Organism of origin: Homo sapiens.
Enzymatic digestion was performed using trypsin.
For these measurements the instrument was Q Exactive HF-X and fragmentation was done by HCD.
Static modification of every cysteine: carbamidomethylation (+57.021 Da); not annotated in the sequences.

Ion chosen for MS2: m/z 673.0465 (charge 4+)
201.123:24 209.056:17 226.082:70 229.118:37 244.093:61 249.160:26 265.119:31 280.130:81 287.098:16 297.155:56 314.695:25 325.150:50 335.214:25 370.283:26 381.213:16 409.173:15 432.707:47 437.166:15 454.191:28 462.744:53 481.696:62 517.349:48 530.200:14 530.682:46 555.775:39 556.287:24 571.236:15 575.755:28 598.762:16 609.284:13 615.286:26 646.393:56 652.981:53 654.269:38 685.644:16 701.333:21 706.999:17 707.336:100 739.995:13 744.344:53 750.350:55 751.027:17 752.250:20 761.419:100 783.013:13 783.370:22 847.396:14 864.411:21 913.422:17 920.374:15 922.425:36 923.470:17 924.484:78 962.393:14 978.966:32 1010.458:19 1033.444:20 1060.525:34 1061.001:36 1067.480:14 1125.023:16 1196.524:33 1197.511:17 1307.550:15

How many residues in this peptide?
It has 21 residues.

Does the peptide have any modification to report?
Yes: a heavy SILAC label on R8, phosphorylation on S11, a heavy SILAC label on R20 and a SILAC label on K21.

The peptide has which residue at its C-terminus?
Lysine (K)

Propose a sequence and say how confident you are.
1. ENVEYIER[Label:13C(6)]EES[Phospho]DGEYDEFGR[Label:13C(6)]K[Label:2H(4)] (prob. 0.99)

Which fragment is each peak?
b2-H2O at 226.08, b2 at 244.09, y5-H2O^2 at 314.70, b3-H2O at 325.15, y3 at 370.28, y6^2 at 381.21, b4-H2O at 454.19, y7^2 at 462.74, y4 at 517.35, y9^2 at 555.78, y5 at 646.39, y16^3 at 685.64, y17^3 at 740.00, y6 at 761.42, y18^3 at 783.01, y15-H3PO4^2 at 922.43, y7 at 924.48, y16-H3PO4^2 at 978.97, y18-H3PO4^2 at 1125.02